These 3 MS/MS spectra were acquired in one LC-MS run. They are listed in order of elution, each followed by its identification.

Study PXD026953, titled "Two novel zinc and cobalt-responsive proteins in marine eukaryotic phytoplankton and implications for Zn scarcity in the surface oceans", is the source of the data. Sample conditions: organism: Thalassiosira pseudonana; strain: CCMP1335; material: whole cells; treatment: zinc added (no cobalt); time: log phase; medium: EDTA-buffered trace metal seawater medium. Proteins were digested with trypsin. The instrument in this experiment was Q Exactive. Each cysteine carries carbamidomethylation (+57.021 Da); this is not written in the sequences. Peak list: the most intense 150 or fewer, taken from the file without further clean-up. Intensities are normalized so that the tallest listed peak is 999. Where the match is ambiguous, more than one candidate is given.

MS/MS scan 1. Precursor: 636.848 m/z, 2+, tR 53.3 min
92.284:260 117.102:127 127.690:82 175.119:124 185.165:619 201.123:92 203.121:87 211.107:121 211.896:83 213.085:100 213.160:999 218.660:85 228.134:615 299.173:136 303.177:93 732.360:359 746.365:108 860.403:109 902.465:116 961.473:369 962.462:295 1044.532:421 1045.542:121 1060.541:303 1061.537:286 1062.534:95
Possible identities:
1. IVVTQATQEGAR [probable]
Matched peaks:
- y1, 175.119
- y3, 303.177
- y7, 732.360
- y9, 961.473
- y10, 1060.541
- b2, 213.160
- a2, 185.165
- int(VT), 201.123
- y10+i, 1061.537
- y10+2i, 1062.534

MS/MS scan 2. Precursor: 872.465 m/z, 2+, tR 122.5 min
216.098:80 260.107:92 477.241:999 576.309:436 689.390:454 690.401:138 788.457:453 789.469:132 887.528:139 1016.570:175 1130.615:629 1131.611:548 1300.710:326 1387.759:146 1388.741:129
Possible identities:
1. LDQSGINEVVLVGGSTR [secure]
Matched peaks:
- y5, 477.241
- y6, 576.309
- y7, 689.390
- y8, 788.457
- y9, 887.528
- y10, 1016.570
- y11, 1130.615
- y13, 1300.710
- y14, 1387.759
- int(QS), 216.098
- y11+i, 1131.611

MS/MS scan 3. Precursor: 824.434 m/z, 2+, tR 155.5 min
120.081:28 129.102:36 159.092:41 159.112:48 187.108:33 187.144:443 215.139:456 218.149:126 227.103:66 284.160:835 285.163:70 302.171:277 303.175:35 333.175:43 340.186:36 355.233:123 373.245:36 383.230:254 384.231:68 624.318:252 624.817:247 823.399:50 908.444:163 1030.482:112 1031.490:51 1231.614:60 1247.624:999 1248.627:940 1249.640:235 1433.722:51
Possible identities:
1. TLSVPELTQQAFDAK [probable]
Matched peaks:
- y2, 218.149
- y3, 333.175
- y8, 908.444
- y11, 1247.624
- y11^2, 624.318
- y13, 1433.722
- b2, 215.139
- b3, 302.171
- y1-H2O, 129.102
- b3-H2O, 284.160
- b4-H2O, 383.230
- a2, 187.144
- int(SV-CO), 159.112
- int(SV), 187.108
- int(PE), 227.103
- int(PEL), 340.186
- F immonium, 120.081
- b3-H2O+i, 285.163
- b3+i, 303.175
- b4-H2O+i, 384.231
- y11^2+i, 624.817
- y11+i, 1248.627
- y11+2i, 1249.640